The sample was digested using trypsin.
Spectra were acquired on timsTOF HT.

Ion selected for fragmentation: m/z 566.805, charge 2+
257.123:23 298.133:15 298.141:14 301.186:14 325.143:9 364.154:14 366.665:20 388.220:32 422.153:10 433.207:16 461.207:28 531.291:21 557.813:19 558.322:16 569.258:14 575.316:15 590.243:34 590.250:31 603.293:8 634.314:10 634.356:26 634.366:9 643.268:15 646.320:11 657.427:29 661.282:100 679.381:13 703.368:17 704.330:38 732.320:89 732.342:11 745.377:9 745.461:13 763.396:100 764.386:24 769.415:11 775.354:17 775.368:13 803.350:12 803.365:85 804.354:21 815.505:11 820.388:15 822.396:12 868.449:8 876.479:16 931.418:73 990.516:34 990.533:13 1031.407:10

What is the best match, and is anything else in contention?
AANIEFVSPGK
Certainty: 99%
Other possibilities: none found

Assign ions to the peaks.
763.396 -> y7, 388.220 -> y4, 634.356 -> y6, 257.123 -> b3, 531.291 -> y10++, 876.479 -> y8, 301.186 -> y3, 990.533 -> y9, 646.320 -> b6, 745.377 -> b7

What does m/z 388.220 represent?
Identity of m/z 388.220: y4 - the last 4 residues (SPGK), charge 1+.

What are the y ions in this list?
y3, y4, y6, y7, y8, y9 and y10.